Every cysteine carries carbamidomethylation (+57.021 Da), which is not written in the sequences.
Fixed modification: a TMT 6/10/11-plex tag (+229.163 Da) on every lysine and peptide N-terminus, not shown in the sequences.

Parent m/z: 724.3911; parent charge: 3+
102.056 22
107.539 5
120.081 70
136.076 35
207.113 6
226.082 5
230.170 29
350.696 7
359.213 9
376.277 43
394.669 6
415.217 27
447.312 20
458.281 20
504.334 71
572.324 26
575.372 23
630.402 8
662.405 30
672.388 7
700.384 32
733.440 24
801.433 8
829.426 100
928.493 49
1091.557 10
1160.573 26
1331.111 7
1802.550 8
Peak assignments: imm E = 102.056, imm F = 120.081, imm Y = 136.076, whole tag = 230.170, b1 = 359.213, y1 = 376.277, y2 = 447.312, b2 = 458.281, y3 = 504.334, b3 = 572.324, y4 = 575.372, y5 = 662.405, a4 = 672.388, b4 = 700.384, y6 = 733.440, a5 = 801.433, b5 = 829.426, b6 = 928.493, b7 = 1091.557, b8-H2O = 1160.573
Possible peptides:
- EVNQEVYSFLASAGAK (prob. 99%)
Calculated mass: 2170.1676 Da
Backbone bonds with an ion: 13 of 15
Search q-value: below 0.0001
Protein: Aconitate hydratase, mitochondrial (aco2, Q6PEI6)
Residues: 147-162
Precursor neutral mass: 2170.151 Da
Residues the ladder does not order: S8-L10

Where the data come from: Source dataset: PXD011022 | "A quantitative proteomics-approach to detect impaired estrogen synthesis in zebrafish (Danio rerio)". Biological source: Danio rerio. Sample conditions: material: testis; time: 21 days exposure. The digestion used trypsin. Spectra from Q Exactive.